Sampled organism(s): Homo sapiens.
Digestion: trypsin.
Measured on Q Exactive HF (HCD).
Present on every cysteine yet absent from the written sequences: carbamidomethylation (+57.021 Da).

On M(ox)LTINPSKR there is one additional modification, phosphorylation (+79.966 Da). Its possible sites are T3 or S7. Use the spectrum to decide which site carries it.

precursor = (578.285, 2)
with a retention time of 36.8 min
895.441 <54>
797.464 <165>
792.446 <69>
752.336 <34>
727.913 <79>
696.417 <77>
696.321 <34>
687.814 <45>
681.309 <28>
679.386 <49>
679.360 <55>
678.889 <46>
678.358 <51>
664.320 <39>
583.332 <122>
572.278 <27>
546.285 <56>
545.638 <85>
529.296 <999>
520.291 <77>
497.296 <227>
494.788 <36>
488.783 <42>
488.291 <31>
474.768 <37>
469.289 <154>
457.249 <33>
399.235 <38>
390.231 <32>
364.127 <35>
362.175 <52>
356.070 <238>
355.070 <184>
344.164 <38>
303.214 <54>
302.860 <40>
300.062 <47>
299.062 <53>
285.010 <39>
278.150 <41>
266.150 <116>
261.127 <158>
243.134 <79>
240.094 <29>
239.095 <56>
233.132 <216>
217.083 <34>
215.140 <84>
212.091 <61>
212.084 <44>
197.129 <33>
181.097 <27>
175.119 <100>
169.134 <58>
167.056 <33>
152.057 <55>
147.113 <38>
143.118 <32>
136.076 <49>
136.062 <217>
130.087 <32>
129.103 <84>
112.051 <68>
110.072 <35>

Putting the modification on S7 matches b3 at 362.175 and y5 at 681.309; putting it on T3 does not. The modified residue is S7: M(ox)LTINPS(ph)KR.

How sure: 99%
Marked peaks:
175.119,y1
303.214,y2
681.309,y5
895.441,y7
261.127,b2
362.175,b3
469.289,y4-H3PO4
583.332,y5-H3PO4
696.417,y6-H3PO4
797.464,y7-H3PO4
399.235,y7-H3PO4++
197.129,b2-CH4SO
344.164,b3-H2O
457.249,b4-H2O
572.278,b5-NH3
233.132,a2
529.296,precursor-H3PO4++
546.285,precursor-CH4SO++
215.140,int(LT)